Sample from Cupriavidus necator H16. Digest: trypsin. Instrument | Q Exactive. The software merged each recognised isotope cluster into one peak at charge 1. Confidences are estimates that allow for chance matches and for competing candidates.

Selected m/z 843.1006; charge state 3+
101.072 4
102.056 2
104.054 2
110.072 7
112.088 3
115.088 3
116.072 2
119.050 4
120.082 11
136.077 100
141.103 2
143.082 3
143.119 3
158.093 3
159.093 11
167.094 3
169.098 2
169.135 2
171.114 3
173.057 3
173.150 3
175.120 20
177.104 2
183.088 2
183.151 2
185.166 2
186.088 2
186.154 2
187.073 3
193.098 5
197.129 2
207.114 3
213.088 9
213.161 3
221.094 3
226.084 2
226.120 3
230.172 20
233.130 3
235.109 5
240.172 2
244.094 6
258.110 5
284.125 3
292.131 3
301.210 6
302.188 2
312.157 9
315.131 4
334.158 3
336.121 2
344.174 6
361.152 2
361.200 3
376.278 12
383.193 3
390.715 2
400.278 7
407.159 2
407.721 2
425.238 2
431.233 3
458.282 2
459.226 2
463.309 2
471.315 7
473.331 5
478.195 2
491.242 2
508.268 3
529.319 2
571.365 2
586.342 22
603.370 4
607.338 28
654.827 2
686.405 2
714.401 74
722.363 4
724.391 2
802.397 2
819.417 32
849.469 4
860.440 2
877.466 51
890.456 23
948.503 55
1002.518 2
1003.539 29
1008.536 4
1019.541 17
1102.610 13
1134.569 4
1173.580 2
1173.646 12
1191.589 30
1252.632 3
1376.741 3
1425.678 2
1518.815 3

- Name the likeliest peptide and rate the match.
  [+229.1629]-AVADQYAADGYAVLAPDVFWR
Probability correct: 0.99

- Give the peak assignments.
  immonium Y 136.077 | b5 714.401 | b7 948.503 | b6 877.466 | y6 819.417 | b10 1191.589 | y8 1003.539 | y4 607.338 | y7 890.456 | b4 586.342 | whole tag 230.172 | y1 175.120 | b8 1019.541 | y9 1102.610 | y10 1173.646 | immonium F 120.082 | immonium W 159.093 | internal-PD 213.088 | internal-PDV 312.157 | b2 400.278 | b3 471.315 | b1 301.210 | internal-DQ 244.094 | y2-NH3 344.174 | internal-YA 235.109 | internal-AAD 258.110 | internal-GY-CO 193.098 | immonium Q 101.072 | internal-ADQ 315.131 | b9 1134.569 | a6 849.469 | y5 722.363 | y1-NH3 158.093 | internal-AD 187.073 | y2 361.200 | internal-QY 292.131 | internal-FW 334.158 | internal-AA 143.082 | y3 508.268 | internal-DG 173.057 | internal-VA 171.114 | internal-VA-CO 143.119 | internal-VL 213.161 | internal-APDV 383.193 | internal-AA-CO 115.088 | internal-YA-CO 207.114 | immonium R-NH3 112.088 | internal-APD 284.125 | internal-GY 221.094 | internal-DQY 407.159 | b12 1425.678 | internal-DGY 336.121 | y3-NH3 491.242 | a5 686.405 | b10-H2O 1173.580 | internal-AP 169.098 | internal-ADQY 478.195 | y6-NH3 802.397 | b6-NH3 860.440 | internal-PDVF 459.226 | internal-VL-CO 185.166 | internal-AP-CO 141.103 | b8-NH3 1002.518

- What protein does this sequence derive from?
  Dienelactone hydrolase family protein (H16_B0175, Q0K4U8), residues 52 to 72.

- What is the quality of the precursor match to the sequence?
  The error is +2.1 ppm relative to the theoretical m/z of 843.0988.